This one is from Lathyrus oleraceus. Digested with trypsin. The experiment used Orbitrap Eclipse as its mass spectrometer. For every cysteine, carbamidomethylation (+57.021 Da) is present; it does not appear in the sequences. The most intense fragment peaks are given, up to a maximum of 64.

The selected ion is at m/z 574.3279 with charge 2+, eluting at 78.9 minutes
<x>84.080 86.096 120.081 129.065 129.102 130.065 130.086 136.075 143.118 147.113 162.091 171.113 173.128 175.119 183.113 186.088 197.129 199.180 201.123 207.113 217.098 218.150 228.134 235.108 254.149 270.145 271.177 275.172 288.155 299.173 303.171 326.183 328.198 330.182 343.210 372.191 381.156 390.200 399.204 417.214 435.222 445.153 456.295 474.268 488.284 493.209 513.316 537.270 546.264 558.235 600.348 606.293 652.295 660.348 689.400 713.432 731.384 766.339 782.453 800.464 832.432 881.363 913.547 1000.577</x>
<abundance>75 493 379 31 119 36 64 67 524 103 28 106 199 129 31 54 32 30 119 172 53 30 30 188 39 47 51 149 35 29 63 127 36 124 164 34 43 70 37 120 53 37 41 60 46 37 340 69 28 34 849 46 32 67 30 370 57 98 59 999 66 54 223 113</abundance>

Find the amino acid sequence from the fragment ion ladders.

The precursor ion at m/z 574.3279 carries charge 2+, so its neutral mass is 1146.641 Da.

y ladder from the C-terminus, baseline water + proton = 19.018:
y1 175.119: +156.101 = R
y3 343.210: +168.091 = a gap that could be A + P
y4 456.295: +113.085 = L/I
y5 513.316: +57.021 = G
y6 600.348: +87.032 = S
y7 713.432: +113.084 = L/I
y8 800.464: +87.032 = S
y9 913.547: +113.083 = L/I
y10 1000.577: +87.030 = S
How far from the last y ion to MH+? 147.07 = F

The b series goes from the N-terminus, and its starting value is a proton (1.007):
b2 235.108: +234.101 = a gap that could be A + Y, or F + S, or H + P
b4 435.222: +200.114 = a gap that could be L/I + S, or T + V

Together the steps give FSLSLSGL[168.091]R, with each open stretch written as its mass. L = Leu or Ile.

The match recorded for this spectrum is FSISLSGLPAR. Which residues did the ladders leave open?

Gap 168.091 -> PA (168.090)
The peptide's calculated mass is 1146.640 Da.

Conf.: confident
What each peak is: immonium L/I (86.096) | immonium F (120.081) | int GL-28 (143.118) | int GL (171.113) | int SI-28 (173.128) | y1 (175.119) | int SI-18 (183.113) | int SI (201.123) | a2 (207.113) | b2-18 (217.098) | b2 (235.108) | int SIS-18 (270.145) | int SIS (288.155) | y3-17 (326.183) | b3-18 (330.182) | y3 (343.210) | b4-18 (417.214) | b4 (435.222) | y4 (456.295) | y5 (513.316) | y6 (600.348) | y7 (713.432) | y8-18 (782.453) | y8 (800.464) | y9 (913.547) | y10 (1000.577)